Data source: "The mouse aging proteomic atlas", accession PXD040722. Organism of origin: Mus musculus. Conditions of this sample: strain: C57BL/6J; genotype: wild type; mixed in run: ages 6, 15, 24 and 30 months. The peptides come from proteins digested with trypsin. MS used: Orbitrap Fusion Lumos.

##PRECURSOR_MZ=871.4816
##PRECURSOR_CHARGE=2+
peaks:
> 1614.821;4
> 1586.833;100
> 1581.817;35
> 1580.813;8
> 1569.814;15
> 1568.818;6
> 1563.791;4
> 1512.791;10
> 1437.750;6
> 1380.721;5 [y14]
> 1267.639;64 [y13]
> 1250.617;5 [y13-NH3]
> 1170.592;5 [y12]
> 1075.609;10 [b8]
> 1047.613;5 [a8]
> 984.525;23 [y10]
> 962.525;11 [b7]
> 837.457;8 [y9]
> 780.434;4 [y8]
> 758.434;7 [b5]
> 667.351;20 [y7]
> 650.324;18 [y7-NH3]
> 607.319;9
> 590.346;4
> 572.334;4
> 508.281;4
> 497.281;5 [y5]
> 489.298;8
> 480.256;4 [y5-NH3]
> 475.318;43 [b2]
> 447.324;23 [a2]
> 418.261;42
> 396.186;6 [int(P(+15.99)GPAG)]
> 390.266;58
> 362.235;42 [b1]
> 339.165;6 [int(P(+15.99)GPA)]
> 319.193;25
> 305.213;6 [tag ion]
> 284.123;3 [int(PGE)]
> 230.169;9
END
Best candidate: (+304.21)-GLPGEFGLP(+15.99)GPAGPR (75%)
Neutral mass: 1740.949 Da